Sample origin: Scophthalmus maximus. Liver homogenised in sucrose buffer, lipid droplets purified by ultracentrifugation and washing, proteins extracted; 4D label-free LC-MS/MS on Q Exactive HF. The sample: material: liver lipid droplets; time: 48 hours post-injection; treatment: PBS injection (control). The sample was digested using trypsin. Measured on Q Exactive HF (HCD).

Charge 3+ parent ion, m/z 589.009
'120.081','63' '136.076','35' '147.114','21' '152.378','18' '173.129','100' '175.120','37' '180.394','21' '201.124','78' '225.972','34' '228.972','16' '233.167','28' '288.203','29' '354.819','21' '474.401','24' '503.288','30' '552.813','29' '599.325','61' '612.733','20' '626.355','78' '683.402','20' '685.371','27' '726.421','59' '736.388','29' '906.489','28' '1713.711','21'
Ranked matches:
1. SLLSIFVVGLHPGGAAAR (high, 99%)
Formula: C81H133N23O21
Neutral mass: 1764.005 Da
Order taken from the database: S1-L2, S4-I5, G9-L10, P12-A17
Peak assignments:
175.12,y1
599.33,y7
736.39,y8
906.49,y10
503.29,y11++
552.81,y12++
626.36,y13++
726.42,y15++
201.12,b2
173.13,a2
120.08,Imm-F